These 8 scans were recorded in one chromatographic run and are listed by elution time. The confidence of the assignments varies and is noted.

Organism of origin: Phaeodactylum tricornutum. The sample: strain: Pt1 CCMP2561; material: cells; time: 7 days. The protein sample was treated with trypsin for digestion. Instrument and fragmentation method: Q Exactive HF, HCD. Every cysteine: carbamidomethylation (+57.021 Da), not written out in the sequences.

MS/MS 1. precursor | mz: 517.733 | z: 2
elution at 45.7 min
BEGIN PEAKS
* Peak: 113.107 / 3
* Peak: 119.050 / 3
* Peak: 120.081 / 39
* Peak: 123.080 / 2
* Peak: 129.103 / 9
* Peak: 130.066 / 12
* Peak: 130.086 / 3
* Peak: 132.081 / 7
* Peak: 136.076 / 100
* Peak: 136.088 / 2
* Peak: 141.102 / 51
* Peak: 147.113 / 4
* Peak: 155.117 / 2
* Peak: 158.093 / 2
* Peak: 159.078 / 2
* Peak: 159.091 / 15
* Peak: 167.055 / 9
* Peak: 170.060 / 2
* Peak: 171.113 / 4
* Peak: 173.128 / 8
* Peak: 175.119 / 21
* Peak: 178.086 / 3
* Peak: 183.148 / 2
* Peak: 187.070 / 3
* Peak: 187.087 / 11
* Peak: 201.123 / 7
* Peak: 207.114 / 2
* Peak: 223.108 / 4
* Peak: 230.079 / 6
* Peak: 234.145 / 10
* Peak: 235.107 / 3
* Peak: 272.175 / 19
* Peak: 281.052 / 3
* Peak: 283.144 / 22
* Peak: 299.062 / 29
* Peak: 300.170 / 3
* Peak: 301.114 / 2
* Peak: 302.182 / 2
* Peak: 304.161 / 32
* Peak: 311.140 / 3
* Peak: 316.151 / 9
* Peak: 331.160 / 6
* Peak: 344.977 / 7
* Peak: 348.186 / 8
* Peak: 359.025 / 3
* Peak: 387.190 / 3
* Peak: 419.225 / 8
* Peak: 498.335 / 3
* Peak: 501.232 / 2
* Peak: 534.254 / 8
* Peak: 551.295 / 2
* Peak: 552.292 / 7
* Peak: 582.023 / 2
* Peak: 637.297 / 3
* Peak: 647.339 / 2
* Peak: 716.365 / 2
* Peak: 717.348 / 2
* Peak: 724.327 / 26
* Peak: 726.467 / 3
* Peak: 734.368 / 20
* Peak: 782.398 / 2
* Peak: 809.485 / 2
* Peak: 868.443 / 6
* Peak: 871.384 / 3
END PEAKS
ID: YFSFADER
Confidence in the match: secure
Calculated monoisotopic mass: 1033.4505 Da
Explained intensity: 42%
Bond coverage: 4 of 7
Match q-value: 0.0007
Protein match: 3-isopropylmalate dehydratase (PTTT1_LOCUS3402, A0A8J9SMZ3)
Ion assignments:
120.081 imm F
136.076 imm Y
158.093 y1-NH3
159.078 internal-AD-CO
175.119 y1
187.070 internal-AD
207.114 internal-FS-CO
235.107 internal-FS
283.144 a2
304.161 y2
311.140 b2
637.297 y5
724.327 y6
Apparently also in the isolation window: LWSLDANSK [z=2] - y1 147.113, y2 234.145, b2 300.170, y3 348.186, y4 419.225, y5 534.254, y6 647.339, y7 734.368

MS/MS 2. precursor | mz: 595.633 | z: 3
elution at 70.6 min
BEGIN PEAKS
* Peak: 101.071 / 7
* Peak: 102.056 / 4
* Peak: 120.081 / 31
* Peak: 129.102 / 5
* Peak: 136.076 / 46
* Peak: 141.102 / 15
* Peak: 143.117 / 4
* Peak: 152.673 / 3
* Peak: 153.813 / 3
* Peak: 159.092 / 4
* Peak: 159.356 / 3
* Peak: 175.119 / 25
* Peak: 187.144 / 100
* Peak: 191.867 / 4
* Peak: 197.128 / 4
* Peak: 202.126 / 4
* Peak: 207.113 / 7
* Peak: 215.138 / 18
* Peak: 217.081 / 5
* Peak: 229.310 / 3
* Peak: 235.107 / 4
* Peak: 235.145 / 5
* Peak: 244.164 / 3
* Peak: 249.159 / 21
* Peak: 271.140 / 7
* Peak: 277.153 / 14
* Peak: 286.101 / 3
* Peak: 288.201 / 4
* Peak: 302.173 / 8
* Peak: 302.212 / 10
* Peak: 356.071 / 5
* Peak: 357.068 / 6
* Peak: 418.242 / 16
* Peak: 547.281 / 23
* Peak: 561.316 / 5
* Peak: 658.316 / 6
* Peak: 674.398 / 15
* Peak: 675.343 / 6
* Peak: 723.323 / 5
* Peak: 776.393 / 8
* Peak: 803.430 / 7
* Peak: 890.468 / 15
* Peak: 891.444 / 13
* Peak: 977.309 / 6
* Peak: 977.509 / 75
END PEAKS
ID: LYVGNLSFDTQEGSVR
Confidence in the match: probable
Calculated monoisotopic mass: 1783.8741 Da
Explained intensity: 37%
Bond coverage: 6 of 15
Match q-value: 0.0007
Protein match: RRM domain-containing protein (PTTT1_LOCUS54228, A0A8J9SJB2)
Ion assignments:
101.071 imm Q
102.056 imm E
120.081 imm F
136.076 imm Y
175.119 y1
249.159 a2
271.140 internal-VGN
277.153 b2
418.242 y4
547.281 b5
658.316 y6-NH3
675.343 y6
776.393 y7

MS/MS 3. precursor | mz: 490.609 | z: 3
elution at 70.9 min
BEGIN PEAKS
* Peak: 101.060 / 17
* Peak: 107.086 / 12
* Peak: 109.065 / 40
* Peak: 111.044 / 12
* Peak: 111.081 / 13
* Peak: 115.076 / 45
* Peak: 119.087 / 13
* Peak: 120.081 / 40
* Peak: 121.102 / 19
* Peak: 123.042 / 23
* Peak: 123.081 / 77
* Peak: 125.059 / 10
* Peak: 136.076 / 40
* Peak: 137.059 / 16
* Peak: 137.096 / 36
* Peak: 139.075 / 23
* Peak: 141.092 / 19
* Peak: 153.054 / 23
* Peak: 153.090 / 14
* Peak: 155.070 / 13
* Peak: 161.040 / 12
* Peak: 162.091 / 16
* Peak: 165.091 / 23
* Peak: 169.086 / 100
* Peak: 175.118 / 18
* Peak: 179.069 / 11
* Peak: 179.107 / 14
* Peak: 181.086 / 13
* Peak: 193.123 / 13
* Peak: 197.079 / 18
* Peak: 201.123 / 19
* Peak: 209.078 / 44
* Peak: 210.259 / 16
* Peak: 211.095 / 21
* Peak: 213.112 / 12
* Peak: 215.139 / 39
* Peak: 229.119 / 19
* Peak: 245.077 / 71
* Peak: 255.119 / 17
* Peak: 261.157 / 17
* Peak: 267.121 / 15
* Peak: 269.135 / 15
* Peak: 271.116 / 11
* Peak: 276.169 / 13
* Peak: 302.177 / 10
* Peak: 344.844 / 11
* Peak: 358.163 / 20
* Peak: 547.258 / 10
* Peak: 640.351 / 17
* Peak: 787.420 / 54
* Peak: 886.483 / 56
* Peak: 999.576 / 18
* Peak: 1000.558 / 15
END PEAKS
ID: IDEIIVFNHLTR
Confidence in the match: secure
Calculated monoisotopic mass: 1468.8038 Da
Explained intensity: 21%
Bond coverage: 8 of 11
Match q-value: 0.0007
Protein match: ATP-dependent clp protease ATP-binding subunit (clpC, A0A6B9XNB8)
Ion assignments:
120.081 imm F
175.118 y1
201.123 a2
229.119 b2
276.169 y2
358.163 b3
640.351 y5
787.420 y6
886.483 y7
999.576 y8

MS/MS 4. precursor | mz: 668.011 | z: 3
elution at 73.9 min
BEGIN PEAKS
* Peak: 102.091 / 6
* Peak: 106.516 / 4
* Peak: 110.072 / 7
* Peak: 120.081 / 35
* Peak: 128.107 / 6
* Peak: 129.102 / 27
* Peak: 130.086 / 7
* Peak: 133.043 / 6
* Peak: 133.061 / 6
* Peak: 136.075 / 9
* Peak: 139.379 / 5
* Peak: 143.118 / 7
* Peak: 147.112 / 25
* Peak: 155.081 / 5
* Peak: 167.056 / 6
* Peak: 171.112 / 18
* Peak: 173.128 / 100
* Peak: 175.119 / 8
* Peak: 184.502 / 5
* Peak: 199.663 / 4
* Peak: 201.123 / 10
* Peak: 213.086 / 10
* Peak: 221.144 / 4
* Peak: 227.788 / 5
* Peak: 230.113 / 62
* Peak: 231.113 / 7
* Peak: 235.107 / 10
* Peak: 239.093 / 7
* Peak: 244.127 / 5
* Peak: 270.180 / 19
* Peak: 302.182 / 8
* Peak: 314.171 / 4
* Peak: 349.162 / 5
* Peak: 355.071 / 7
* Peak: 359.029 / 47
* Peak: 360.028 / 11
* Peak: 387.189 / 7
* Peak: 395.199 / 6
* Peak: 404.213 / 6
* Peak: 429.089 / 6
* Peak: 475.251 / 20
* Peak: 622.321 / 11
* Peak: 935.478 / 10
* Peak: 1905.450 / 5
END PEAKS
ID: VAVVGGGPAGACAAEIFAQEK
Confidence in the match: probable
Calculated monoisotopic mass: 2000.9990 Da
Explained intensity: 35%
Bond coverage: 7 of 20
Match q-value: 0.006
Protein match: FAD-binding domain-containing protein (PTTT1_LOCUS1494, A0A8J9WYH3)
Ion assignments:
120.081 imm F
129.102 y1-H2O
130.086 y1-NH3
133.043 imm C(cam)
143.118 a2
147.112 y1
171.112 b2
270.180 b3
314.171 internal-AEI
387.189 y3-NH3
404.213 y3
475.251 y4
622.321 y5
935.478 y8

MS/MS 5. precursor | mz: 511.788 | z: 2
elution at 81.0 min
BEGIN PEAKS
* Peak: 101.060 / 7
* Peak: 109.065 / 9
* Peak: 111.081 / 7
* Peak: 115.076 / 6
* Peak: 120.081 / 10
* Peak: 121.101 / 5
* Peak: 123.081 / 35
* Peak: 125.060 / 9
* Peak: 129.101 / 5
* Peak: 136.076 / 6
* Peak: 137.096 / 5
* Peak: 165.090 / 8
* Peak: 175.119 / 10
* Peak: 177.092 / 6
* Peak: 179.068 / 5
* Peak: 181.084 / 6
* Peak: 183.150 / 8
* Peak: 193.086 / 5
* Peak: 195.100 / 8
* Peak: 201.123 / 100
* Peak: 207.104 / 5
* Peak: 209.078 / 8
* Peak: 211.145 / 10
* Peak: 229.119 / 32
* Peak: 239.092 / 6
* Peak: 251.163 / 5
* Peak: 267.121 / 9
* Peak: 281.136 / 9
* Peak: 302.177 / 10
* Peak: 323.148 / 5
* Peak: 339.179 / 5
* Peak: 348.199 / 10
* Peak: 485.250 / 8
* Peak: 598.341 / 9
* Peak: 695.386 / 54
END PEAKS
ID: DIVPLYFR
Confidence in the match: secure
Calculated monoisotopic mass: 1021.5597 Da
Explained intensity: 58%
Bond coverage: 5 of 7
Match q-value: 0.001
Protein match: HSF-type DNA-binding domain-containing protein (PHATRDRAFT_43363, B7FS04)
Ion assignments:
120.081 imm F
136.076 imm Y
175.119 y1
183.150 internal-PL-CO
201.123 a2
211.145 internal-PL
229.119 b2
348.199 y5^2+
485.250 y3
598.341 y4
695.386 y5

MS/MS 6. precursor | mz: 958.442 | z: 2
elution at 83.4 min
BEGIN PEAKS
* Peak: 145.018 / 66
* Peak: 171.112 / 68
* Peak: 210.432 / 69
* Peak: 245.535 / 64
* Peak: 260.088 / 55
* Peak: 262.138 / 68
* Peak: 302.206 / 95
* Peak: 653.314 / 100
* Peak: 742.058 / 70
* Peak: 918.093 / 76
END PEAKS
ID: VASDGLGAAFCDVYLDDK
Confidence in the match: uncertain
Ion assignments:
171.112 b2
260.088 internal-SDG
262.138 y2
653.314 y5

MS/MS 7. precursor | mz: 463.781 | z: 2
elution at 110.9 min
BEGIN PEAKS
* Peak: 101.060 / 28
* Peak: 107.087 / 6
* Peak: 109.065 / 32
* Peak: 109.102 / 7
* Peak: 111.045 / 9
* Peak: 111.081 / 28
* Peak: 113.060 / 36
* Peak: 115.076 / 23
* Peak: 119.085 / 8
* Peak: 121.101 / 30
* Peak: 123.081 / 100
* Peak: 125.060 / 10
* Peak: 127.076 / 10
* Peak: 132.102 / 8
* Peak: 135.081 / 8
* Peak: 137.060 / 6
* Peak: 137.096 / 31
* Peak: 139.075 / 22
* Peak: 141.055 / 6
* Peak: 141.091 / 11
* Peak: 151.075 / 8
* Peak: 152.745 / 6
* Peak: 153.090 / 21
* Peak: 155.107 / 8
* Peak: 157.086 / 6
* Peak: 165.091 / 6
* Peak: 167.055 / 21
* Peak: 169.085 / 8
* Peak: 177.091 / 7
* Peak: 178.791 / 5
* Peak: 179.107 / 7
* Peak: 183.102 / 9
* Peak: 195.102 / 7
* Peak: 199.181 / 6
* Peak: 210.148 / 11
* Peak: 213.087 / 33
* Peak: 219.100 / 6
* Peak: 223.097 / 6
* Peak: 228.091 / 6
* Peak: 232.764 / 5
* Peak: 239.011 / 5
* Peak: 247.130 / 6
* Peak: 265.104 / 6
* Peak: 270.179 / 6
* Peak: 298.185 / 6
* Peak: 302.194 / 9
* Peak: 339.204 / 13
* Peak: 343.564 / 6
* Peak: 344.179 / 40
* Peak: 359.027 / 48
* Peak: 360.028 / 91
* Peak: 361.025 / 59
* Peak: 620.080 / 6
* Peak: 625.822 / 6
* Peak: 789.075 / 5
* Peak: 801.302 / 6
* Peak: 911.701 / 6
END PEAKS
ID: LGVSILPDL
Confidence in the match: probable
Calculated monoisotopic mass: 925.5484 Da
Explained intensity: 8%
Bond coverage: 4 of 8
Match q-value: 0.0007
Protein match: Protein fucoxanthin chlorophyll a/c protein (PTTT1_LOCUS50574, A0A8J9X892)
Ion assignments:
132.102 y1
247.130 y2
270.179 b3
339.204 b4-H2O
344.179 y3

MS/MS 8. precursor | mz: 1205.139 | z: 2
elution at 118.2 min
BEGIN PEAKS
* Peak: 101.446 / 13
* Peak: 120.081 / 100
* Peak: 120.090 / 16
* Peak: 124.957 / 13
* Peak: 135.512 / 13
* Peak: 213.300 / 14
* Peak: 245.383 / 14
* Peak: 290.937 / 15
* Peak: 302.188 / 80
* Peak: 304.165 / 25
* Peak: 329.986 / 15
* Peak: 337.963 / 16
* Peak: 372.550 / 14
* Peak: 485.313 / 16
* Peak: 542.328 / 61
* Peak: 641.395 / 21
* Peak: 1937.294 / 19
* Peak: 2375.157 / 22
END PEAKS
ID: GVFISPYSSEFDNILVVGPIAGK
Confidence in the match: uncertain
Ion assignments:
120.081 imm F
304.165 b3
485.313 y5
542.328 y6
641.395 y7